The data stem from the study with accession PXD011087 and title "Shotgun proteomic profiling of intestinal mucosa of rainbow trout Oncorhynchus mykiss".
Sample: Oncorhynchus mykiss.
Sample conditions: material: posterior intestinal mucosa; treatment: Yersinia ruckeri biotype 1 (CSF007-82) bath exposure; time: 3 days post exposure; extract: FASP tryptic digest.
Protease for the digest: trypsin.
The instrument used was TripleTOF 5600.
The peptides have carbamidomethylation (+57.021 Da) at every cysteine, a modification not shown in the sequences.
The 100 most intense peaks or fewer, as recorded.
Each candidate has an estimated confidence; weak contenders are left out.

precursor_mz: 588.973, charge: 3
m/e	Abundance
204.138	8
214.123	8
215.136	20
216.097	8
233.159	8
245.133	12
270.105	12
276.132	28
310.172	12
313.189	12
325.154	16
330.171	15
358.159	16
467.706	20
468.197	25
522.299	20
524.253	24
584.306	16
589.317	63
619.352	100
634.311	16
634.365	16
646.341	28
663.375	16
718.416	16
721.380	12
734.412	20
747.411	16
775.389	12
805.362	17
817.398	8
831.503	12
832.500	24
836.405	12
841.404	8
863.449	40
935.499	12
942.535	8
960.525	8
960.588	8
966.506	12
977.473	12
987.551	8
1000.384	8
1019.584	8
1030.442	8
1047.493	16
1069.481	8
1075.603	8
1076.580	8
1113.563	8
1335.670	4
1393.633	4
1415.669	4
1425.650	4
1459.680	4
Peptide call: VGHSTAHDEIVPFSIR (high, 90%)
Modifications: none | Molecular formula: C78H121N23O24 | Theoretical neutral mass: 1763.8955 Da | Share of listed intensity explained: 29% | Bonds covered: 5 of 15 | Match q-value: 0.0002 | Measured neutral mass: 1763.897 Da
Matched peaks: 522.299 y4, 619.352 y5, 718.416 y6, 831.503 y7, 805.362 b8, 467.706 b9²⁺, 1047.493 b10, 524.253 b10²⁺, 942.535 y8-H2O, 1459.680 b14-H2O, 358.159 int. DEI